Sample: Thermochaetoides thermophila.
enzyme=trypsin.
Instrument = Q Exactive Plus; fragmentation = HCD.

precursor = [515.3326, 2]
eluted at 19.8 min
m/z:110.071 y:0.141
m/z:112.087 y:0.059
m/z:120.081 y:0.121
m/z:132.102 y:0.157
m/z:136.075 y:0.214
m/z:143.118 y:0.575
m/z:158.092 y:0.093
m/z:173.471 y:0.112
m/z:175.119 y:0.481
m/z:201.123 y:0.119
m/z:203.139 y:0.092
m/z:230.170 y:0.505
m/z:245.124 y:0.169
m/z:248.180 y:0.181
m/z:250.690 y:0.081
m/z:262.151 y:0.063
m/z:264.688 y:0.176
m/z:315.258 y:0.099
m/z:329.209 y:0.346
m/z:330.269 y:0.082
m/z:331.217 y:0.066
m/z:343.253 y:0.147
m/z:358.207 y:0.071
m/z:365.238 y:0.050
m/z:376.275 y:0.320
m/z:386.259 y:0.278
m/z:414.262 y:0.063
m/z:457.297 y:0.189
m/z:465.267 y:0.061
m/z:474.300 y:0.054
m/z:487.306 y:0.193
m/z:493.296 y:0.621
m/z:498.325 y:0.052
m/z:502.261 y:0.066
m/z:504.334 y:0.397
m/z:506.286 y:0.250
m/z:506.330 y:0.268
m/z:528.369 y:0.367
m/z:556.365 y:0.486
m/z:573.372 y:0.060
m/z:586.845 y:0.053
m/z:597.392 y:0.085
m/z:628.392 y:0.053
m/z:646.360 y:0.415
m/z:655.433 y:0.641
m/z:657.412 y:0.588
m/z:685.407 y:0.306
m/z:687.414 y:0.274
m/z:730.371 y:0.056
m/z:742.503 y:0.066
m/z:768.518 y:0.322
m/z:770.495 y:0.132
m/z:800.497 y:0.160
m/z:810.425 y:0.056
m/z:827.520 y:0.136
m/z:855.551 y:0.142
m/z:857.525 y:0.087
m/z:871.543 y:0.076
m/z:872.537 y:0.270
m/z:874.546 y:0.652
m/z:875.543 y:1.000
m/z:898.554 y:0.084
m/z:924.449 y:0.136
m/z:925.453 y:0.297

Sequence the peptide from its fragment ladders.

The neutral mass is 1028.651 Da for the 2+ precursor at m/z 515.3326.

Beginning at water plus a proton (19.018), read the y ions from the C-terminus:
y1 175.119: +156.101 = R
y2 262.151: +87.032 = S
y4 474.300: +212.149 = perhaps L/I + V (order unknown)
y5 573.372: +99.072 = V
y6 687.414: +114.042 = N
Gap from the last y ion to MH+: 342.24 = L/I with the terminal +229.16

b ladder from the N-terminus, baseline proton = 1.007:
b1 343.253: +342.246 = L/I with the terminal +229.16
b2 457.297: +114.044 = N
b3 556.365: +99.068 = V
b4 655.433: +99.068 = V
b5 768.518: +113.085 = L/I
b6 855.551: +87.033 = S
Last b ion to MH+ minus water: 156.10 = R

The matching sequence is [TMT6plex]-LNVVISR, which has a calculated mass of 1028.655 Da. Caveat: nothing in these steps tells L from I.

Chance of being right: 0.99
Explained peaks: 112.087 [imm. R-NH3]; 158.092 [y1-NH3+]; 175.119 [y1+]; 230.170 [tag ion]; 245.124 [y2-NH3+]; 262.151 [y2+]; 315.258 [a1+]; 343.253 [b1+]; 358.207 [y3-NH3+]; 457.297 [b2+]; 474.300 [y4+]; 506.330 [prec-H2O++]; 528.369 [a3+]; 556.365 [b3+]; 573.372 [y5+]; 655.433 [b4+]; 687.414 [y6+]; 768.518 [b5+]; 855.551 [b6+]